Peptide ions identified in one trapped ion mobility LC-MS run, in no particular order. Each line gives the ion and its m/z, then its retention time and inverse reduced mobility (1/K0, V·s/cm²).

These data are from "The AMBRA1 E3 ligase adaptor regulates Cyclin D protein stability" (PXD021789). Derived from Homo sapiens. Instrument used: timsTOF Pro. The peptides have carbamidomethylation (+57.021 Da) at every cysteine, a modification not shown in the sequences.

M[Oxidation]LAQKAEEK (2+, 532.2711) RT 7.9 min; 1/K0 = 0.874
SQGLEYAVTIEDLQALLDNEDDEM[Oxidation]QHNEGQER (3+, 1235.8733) RT 35.0 min; 1/K0 = 1.132
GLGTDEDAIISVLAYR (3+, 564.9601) RT 31.2 min; 1/K0 = 0.876
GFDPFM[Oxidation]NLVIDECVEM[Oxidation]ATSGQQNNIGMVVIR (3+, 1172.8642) RT 36.8 min; 1/K0 = 1.137
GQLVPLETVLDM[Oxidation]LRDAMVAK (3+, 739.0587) RT 40.3 min; 1/K0 = 0.967
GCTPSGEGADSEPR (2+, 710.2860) RT 3.6 min; 1/K0 = 0.939
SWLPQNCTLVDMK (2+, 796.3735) RT 23.3 min; 1/K0 = 1.050
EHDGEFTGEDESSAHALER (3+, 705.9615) RT 10.3 min; 1/K0 = 0.958
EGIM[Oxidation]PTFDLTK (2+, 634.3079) RT 19.8 min; 1/K0 = 0.939
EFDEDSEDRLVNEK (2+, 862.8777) RT 12.3 min; 1/K0 = 1.088
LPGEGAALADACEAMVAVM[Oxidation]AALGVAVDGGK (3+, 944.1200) RT 45.6 min; 1/K0 = 1.165
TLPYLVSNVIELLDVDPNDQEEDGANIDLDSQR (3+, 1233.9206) RT 42.0 min; 1/K0 = 1.199
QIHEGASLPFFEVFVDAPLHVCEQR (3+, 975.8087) RT 34.4 min; 1/K0 = 1.033
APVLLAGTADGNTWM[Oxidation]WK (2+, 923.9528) RT 25.6 min; 1/K0 = 1.152
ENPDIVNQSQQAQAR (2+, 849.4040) RT 9.0 min; 1/K0 = 1.053
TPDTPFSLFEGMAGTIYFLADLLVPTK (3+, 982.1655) RT 47.3 min; 1/K0 = 1.227
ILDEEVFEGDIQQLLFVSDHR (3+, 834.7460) RT 36.9 min; 1/K0 = 1.022
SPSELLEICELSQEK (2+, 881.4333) RT 24.3 min; 1/K0 = 1.098
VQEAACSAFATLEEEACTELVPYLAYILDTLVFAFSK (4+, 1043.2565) RT 47.4 min; 1/K0 = 1.192
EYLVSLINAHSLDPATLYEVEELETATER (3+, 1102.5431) RT 36.7 min; 1/K0 = 1.146
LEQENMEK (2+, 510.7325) RT 0.6 min; 1/K0 = 0.858
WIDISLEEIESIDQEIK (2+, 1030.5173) RT 35.9 min; 1/K0 = 1.188
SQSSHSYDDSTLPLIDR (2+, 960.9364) RT 17.7 min; 1/K0 = 1.145
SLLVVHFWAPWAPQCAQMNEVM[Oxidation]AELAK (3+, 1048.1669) RT 35.4 min; 1/K0 = 1.078
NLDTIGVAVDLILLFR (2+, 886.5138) RT 46.9 min; 1/K0 = 1.232
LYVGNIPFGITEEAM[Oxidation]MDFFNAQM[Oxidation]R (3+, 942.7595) RT 37.0 min; 1/K0 = 1.120
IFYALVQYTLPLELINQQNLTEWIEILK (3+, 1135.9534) RT 47.0 min; 1/K0 = 1.177
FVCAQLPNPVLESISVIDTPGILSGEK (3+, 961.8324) RT 39.1 min; 1/K0 = 1.059
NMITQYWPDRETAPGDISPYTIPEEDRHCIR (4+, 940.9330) RT 24.3 min; 1/K0 = 1.033
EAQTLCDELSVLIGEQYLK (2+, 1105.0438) RT 35.3 min; 1/K0 = 1.243
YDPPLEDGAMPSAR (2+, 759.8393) RT 16.6 min; 1/K0 = 1.016
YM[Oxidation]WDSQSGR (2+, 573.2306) RT 8.6 min; 1/K0 = 0.885
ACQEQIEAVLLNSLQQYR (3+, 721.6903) RT 33.0 min; 1/K0 = 0.986
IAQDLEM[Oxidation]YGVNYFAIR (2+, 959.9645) RT 26.8 min; 1/K0 = 1.169
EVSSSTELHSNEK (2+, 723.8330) RT 0.8 min; 1/K0 = 1.002
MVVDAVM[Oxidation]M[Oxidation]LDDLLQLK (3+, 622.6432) RT 36.9 min; 1/K0 = 0.883
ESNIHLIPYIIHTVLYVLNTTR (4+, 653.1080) RT 46.9 min; 1/K0 = 0.891
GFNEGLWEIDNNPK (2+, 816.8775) RT 22.2 min; 1/K0 = 1.060
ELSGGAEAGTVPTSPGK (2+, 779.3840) RT 10.7 min; 1/K0 = 1.020
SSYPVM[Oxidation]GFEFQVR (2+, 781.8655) RT 22.9 min; 1/K0 = 1.039
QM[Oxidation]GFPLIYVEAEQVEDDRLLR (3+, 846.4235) RT 31.6 min; 1/K0 = 1.096
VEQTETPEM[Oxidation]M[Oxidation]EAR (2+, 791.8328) RT 5.0 min; 1/K0 = 1.000
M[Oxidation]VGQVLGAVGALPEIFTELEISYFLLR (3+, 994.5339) RT 47.1 min; 1/K0 = 1.206
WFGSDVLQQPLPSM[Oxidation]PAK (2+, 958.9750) RT 25.1 min; 1/K0 = 1.144
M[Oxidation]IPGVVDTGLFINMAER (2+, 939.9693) RT 30.7 min; 1/K0 = 1.132
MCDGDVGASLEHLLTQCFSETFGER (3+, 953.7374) RT 37.7 min; 1/K0 = 0.991
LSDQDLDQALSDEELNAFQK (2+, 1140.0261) RT 25.9 min; 1/K0 = 1.263
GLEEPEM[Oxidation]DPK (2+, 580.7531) RT 6.7 min; 1/K0 = 0.917
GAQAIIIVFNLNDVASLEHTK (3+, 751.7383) RT 33.5 min; 1/K0 = 1.017
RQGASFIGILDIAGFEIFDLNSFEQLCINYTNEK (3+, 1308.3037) RT 46.9 min; 1/K0 = 1.192
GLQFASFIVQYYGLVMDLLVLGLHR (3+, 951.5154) RT 47.1 min; 1/K0 = 1.183
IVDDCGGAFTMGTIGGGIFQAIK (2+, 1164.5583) RT 33.0 min; 1/K0 = 1.267
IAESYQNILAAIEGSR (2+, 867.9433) RT 30.4 min; 1/K0 = 1.098
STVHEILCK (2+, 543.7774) RT 15.0 min; 1/K0 = 0.873